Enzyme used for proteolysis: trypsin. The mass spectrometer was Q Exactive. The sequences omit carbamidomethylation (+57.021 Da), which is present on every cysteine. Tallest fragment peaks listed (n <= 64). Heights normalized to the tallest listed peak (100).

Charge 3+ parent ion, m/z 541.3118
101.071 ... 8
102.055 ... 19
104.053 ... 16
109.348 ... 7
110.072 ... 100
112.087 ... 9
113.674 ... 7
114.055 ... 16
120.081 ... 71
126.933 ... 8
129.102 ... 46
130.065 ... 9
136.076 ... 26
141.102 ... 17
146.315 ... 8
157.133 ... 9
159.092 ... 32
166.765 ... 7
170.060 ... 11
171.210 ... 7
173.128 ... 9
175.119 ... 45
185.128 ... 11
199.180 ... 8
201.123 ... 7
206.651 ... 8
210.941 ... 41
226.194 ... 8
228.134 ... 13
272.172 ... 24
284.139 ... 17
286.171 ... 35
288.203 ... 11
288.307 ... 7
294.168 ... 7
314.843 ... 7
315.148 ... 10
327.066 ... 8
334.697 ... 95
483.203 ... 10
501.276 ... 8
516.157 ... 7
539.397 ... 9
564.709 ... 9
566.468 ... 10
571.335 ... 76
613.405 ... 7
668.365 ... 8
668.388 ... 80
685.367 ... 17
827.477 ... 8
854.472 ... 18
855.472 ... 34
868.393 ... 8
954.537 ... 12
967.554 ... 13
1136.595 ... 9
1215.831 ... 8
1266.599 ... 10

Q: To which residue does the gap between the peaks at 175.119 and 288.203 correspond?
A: A gap of 113.084 fits leucine or isoleucine (L/I), residue mass 113.084.

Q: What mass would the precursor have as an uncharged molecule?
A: By the relation M = (m/z − 1.00728) × 3, M is 1620.914 Da.

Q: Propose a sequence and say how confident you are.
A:
1) KIWQELGVPPWLR - very strong

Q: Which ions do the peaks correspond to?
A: 101.071 (immonium Q), 102.055 (immonium E), 112.087 (immonium R-17), 159.092 (immonium W), 175.119 (y1), 286.171 (y4^2), 288.203 (y2), 334.697 (y5^2), 571.335 (y4), 668.388 (y5), 685.367 (b5), 827.477 (a7), 855.472 (b7), 954.537 (b8)

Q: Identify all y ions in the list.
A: y1, y2, y4 and y5.

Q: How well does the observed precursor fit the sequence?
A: Error in ppm: -0.3 (calculated m/z 541.3120).